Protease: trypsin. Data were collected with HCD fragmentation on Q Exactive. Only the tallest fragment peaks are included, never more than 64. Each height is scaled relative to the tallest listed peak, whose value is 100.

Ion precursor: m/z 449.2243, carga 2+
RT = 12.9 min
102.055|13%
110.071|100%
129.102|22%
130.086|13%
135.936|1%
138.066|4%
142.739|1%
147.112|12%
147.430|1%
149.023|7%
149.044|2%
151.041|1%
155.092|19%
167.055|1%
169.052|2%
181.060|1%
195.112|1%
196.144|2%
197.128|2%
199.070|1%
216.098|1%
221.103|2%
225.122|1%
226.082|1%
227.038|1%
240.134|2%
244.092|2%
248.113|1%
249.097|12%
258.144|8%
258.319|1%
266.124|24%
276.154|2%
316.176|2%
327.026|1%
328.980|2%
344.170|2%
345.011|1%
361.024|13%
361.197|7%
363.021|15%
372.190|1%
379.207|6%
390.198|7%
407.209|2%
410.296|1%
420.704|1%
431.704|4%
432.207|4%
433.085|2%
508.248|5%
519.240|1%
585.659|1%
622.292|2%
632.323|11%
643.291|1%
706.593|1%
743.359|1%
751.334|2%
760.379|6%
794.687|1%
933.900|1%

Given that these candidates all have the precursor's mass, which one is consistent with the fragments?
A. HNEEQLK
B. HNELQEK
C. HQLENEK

Result: C, HQLENEK. For the b and y ions, the match counts are 3 for A, 5 for B and 11 for C.

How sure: secure
Fragment matches: imm. E = 102.055, imm. H = 110.071, y1-H2O = 129.102, y1-NH3 = 130.086, y1 = 147.112, int. EN-CO = 216.098, int. EN-H2O = 226.082, int. EN = 244.092, b2-H2O = 248.113, b2-NH3 = 249.097, y2-H2O = 258.144, b2 = 266.124, y2 = 276.154, b3-H2O = 361.197, y3-H2O = 372.190, b3 = 379.207, y3 = 390.198, b4 = 508.248, y4 = 519.240, b5 = 622.292, y5 = 632.323, y6-NH3 = 743.359, b6 = 751.334, y6 = 760.379